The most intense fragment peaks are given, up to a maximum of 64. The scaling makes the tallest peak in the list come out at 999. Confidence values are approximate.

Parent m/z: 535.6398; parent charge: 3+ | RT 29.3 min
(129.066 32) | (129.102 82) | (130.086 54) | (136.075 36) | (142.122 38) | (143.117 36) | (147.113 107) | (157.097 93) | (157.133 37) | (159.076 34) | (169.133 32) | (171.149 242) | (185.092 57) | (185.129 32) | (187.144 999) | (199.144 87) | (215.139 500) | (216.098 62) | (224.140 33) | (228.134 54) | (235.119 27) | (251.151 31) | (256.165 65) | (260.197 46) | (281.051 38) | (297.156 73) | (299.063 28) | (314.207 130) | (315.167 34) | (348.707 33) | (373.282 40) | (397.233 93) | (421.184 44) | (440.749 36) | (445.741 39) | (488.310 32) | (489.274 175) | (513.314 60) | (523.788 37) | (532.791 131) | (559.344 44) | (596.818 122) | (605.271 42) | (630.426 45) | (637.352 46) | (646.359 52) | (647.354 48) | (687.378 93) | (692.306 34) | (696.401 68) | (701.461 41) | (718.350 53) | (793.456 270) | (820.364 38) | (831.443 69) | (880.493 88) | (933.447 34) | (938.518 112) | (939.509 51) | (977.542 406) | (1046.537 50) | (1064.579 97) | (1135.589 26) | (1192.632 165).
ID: TIVVGASPSPHADILK, 0.99
Calculated mass: 1603.8934 Da; Mass error: +2.6 ppm; Intensity explained: 82%; Bonds covered: 13 of 15; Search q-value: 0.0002; Organism: Anaerostipes caccae; Order not shown by the fragments: T1-I2, G5-A6
Peak annotations:
mz,ion
147.113,y1 +K
260.197,y2 +L
373.282,y3 +I
187.144,y3^2
488.310,y4 +D
559.344,y5 +A
696.401,y6 +H
348.707,y6^2
793.456,y7 +P
397.233,y7^2
880.493,y8 +S
440.749,y8^2
977.542,y9 +P
489.274,y9^2
1064.579,y10 +S
532.791,y10^2
1192.632,y12 +GA
596.818,y12^2
646.359,y13^2 +V
215.139,b2 +TI
314.207,b3 +V
523.788,b11^2
129.102,y1-18
130.086,y1-17
637.352,y13-18^2
687.378,y14-17^2
129.066,int(GA)
157.097,int(VG)
159.076,int(AS)
171.149,int(VV-28)
185.092,int(SP)
199.144,int(VV)
216.098,int(GAS)
228.134,int(VGA)
235.119,int(PH)
256.165,int(VVG)
315.167,int(VGAS)
421.184,int(PHAD)
605.271,int(PSPHAD)
647.354,int(PHADIL)

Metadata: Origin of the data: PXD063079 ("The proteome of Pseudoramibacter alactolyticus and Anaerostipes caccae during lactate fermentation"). Species listed for the study: Anaerostipes caccae and Pseudoramibacter alactolyticus. Conditions of this sample: material: cells; time: mid-exponential phase. The protein sample was treated with trypsin for digestion. Spectra from Q Exactive, fragmentation method HCD.